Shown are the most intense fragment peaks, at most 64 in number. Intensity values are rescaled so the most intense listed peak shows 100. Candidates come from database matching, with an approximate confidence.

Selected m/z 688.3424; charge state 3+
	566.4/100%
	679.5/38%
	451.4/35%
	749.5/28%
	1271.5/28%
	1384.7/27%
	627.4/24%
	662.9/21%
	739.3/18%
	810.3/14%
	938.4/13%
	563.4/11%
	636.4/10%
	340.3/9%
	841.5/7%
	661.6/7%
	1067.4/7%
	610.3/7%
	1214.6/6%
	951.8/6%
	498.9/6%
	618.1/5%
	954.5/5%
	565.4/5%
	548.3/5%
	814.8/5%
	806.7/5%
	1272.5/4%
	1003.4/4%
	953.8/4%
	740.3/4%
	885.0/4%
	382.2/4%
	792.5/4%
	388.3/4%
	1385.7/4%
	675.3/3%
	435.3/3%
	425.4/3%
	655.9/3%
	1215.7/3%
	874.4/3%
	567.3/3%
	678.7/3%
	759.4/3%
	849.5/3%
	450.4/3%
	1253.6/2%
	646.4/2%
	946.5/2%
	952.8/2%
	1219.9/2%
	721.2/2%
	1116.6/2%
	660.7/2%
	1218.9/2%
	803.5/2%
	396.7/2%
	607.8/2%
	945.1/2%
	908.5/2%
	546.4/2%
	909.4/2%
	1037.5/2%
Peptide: YMSPMEAQEFGILDK[+304.2071]
Certainty: very high, 99%
Other possibilities: n/a
Precursor mass error: -1.1 ppm; Matched intensity: 81%; Species: Homo sapiens; Neutral mass: 2062.005 Da
Labelled peaks: 566.4 y2, 679.5 y3, 451.4 y1, 749.5 b13(2+), 1271.5 b11, 1384.7 b12, 627.4 y8(2+) or b11-H2O(2+), 662.9 y9(2+), 739.3 b6, 810.3 b7, 938.4 b8, 563.4 y7(2+), 636.4 b11(2+), 340.3 y3(2+), 841.5 y12(2+), 1067.4 b9, 610.3 b5, 1214.6 b10, 498.9 y6(2+), 548.3 y2-H2O, 1272.5 b11+i, 740.3 b6+i, 885.0 y13(2+), 382.2 b3, 792.5 y4, 1385.7 b12+i, 425.4 y5(2+), 1215.7 b10+i, 567.3 y2+i, 849.5 y5, 607.8 b10(2+)

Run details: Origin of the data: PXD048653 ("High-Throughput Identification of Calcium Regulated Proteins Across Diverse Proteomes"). Organism: Homo sapiens. The digestion used trypsin. The spectra come from Orbitrap Eclipse, and fragmentation was by CID. Fragment tolerance: 0.5 m/z.